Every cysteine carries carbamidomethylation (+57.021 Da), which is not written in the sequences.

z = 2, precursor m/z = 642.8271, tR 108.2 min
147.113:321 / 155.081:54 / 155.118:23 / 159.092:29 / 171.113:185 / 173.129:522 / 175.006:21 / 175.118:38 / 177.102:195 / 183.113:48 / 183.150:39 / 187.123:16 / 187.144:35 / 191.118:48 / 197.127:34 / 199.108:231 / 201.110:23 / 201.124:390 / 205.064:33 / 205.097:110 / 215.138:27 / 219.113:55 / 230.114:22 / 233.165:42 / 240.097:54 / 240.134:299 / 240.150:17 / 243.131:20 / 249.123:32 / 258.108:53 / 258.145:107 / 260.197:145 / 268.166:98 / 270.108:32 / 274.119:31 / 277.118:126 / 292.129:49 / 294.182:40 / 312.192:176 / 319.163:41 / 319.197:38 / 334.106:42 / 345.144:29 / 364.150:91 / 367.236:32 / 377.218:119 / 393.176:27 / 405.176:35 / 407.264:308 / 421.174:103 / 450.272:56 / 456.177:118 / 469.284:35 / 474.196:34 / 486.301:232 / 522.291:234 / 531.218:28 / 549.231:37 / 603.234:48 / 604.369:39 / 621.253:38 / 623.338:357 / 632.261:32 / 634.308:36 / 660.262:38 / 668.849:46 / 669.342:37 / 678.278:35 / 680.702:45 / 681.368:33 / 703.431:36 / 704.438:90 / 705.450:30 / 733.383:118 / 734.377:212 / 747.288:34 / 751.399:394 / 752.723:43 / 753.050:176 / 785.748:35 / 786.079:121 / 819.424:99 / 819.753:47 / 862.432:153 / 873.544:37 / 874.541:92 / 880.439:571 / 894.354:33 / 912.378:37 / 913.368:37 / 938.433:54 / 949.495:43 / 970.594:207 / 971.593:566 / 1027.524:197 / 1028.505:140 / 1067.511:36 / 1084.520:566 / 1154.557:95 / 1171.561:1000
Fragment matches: 147.113 is y1 | 173.129 is a2 | 177.102 is internal GF-CO | 183.113 is b2-H2O | 201.124 is b2 | 205.097 is internal GF | 230.114 is internal QT | 240.097 is internal EQ-H2O | 240.134 is b3-H2O | 249.123 is internal FE-CO | 258.108 is internal EQ | 258.145 is b3 | 260.197 is y2 | 274.119 is internal SGF-H2O | 277.118 is internal FE | 292.129 is internal SGF | 364.150 is internal TDF | 405.176 is internal FEQ | 407.264 is y3 | 421.174 is internal SGFE | 522.291 is y4 | 623.338 is y5 | 634.308 is precursor-NH3(2+) | 733.383 is y6-H2O | 734.377 is y6-NH3 | 751.399 is y6 | 862.432 is y7-H2O | 880.439 is y7 | 1067.511 is y9-NH3 | 1084.520 is y9 | 1171.561 is y10
Best candidate: ISGFEQTDFLK
How sure: very strong
Other candidates: none in contention
PTMs: none; Explained intensity: 58%; Cleavages seen: 10 of 10; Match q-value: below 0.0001; Protein: beta-lactamase (B9G79_03295, A0A1Z3N5C4); Species: Bdellovibrio bacteriovorus; Neutral mass: 1283.640 Da; Residues the ladder does not order: none
Likely also present: TPLPGLVTVASVK [z=2] - 199.108 is b2 | 312.192 is b3 | 604.369 is y6 | 703.431 is y7 | 873.544 is y9 | 970.594 is y10

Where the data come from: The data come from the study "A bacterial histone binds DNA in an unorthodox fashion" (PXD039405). Cleavage enzyme: trypsin. Fragmented by HCD.